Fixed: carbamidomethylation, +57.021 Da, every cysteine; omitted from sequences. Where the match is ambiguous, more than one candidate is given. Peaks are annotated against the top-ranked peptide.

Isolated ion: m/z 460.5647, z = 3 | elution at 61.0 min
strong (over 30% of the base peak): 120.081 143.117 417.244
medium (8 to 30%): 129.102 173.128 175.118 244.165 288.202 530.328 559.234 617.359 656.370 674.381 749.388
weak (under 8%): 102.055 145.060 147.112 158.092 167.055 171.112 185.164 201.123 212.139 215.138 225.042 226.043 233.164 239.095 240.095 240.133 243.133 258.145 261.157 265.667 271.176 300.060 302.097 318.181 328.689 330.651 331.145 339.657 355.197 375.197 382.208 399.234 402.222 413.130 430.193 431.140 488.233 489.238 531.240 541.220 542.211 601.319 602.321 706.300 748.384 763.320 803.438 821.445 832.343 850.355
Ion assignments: y1 (175.118), y2 (288.202), y3 (417.244), y4 (530.328), y4²⁺ (265.667), y5 (617.359), y6 (674.381), y7 (821.445), b2 (258.145), b4 (430.193), b5 (559.234), b6 (706.300), b7 (763.320), b8 (850.355), y1-NH3 (158.092), y2-NH3 (271.176), y3-H2O (399.234), y6-H2O (656.370), y6-H2O²⁺ (328.689), y7-H2O (803.438), y7-H2O²⁺ (402.222), b2-H2O (240.133), b5-H2O (541.220), b5-NH3 (542.211), b8-H2O (832.343), a5 (531.240), internal GS (145.060), internal SL-CO (173.128), internal SL (201.123), internal LE-CO (215.138), internal LE (243.133), internal EN(deam)G (302.097), internal EN(deam)GE (431.140), E immonium (102.055), F immonium (120.081)
Putative peptide: KEN(deam)GEFGSLELR (95%)
PTMs: deamidation on N3 | Monoisotopic mass: 1378.6729 Da | Precursor mass error: -0.4 ppm | Share of listed intensity explained: 68% | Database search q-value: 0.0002 | Source protein: Glycosyltransferase (AXG93_2415s1120, A0A176VVU5) | Position in protein: 64-75 | Taxon: Marchantia polymorpha | Observed mass: 1378.672 Da

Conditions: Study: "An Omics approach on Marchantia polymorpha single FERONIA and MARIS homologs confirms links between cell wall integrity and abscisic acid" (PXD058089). Source species: Marchantia polymorpha. The proteins had been digested by trypsin. Mass spectrometer Q Exactive Plus, fragmentation HCD.